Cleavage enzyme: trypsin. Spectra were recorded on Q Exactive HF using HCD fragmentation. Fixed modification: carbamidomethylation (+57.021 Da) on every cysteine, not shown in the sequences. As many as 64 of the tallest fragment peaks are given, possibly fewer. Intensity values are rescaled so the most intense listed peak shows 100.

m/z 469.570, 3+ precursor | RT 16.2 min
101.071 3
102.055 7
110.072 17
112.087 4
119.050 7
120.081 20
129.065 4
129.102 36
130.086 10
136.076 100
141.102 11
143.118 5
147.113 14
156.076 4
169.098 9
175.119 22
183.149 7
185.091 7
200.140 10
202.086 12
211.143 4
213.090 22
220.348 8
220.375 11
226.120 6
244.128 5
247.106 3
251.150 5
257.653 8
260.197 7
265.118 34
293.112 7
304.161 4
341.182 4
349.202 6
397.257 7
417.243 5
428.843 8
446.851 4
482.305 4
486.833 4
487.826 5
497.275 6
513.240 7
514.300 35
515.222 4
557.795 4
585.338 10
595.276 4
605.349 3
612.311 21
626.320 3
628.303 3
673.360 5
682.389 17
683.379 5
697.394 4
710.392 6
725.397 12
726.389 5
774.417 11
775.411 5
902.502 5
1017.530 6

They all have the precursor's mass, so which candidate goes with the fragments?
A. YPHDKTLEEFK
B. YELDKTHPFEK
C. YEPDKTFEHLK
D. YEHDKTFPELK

C fits best.

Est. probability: 0.99
Peak labels: 102.06 [immonium E] | 110.07 [immonium H] | 120.08 [immonium F] | 129.10 [y1-18] | 130.09 [y1-17] | 136.08 [immonium Y] | 147.11 [y1] | 260.20 [y2] | 265.12 [a2] | 293.11 [b2] | 341.18 [internal PDK] | 397.26 [y3] | 515.22 [internal TFEH] | 557.80 [y9^2+] | 673.36 [y5] | 774.42 [y6] | 902.50 [y7] | 1017.53 [y8]